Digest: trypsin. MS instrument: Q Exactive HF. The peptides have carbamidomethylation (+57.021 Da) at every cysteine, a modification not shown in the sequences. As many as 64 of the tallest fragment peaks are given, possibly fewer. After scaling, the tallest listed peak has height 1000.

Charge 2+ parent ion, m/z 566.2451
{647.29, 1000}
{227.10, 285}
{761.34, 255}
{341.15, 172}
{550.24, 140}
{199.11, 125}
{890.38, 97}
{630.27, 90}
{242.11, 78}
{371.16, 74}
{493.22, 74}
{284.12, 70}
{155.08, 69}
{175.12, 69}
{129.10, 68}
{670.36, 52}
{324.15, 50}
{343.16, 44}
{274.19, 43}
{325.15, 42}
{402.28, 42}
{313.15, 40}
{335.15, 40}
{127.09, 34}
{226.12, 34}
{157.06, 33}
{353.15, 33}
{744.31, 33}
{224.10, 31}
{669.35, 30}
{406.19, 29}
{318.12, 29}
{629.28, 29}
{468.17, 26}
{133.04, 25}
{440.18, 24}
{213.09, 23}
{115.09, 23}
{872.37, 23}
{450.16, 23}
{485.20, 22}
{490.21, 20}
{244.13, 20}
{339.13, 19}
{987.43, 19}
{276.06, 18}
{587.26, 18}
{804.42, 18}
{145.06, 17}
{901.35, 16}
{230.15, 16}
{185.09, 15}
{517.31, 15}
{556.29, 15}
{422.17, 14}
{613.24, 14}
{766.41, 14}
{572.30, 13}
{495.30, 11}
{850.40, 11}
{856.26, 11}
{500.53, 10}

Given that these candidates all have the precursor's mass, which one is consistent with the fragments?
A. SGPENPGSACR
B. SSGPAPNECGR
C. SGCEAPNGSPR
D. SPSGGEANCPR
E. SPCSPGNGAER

It's A: SGPENPGSACR. A count of matched b and y ions gives 14 for A, 1 for B, 3 for C, 2 for D and 2 for E.

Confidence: confident
Fragment matches:
- 127.09: int(GP-CO)
- 133.04: imm(C(cam))
- 145.06: b2
- 155.08: int(GP)
- 175.12: y1
- 199.11: int(PE-CO)
- 224.10: b3-H2O
- 227.10: int(PE)
- 242.11: b3
- 284.12: int(GPE)
- 313.15: int(PGSA)
- 318.12: y2-NH3
- 324.15: y6^2+
- 335.15: y2
- 341.15: int(PEN)
- 343.16: a4
- 353.15: b4-H2O
- 371.16: b4
- 406.19: y3
- 468.17: b5-NH3
- 485.20: b5
- 493.22: y4
- 550.24: y5
- 629.28: y6-H2O
- 630.27: y6-NH3
- 647.29: y6
- 744.31: y7-NH3
- 761.34: y7
- 872.37: y8-H2O
- 890.38: y8
- 987.43: y9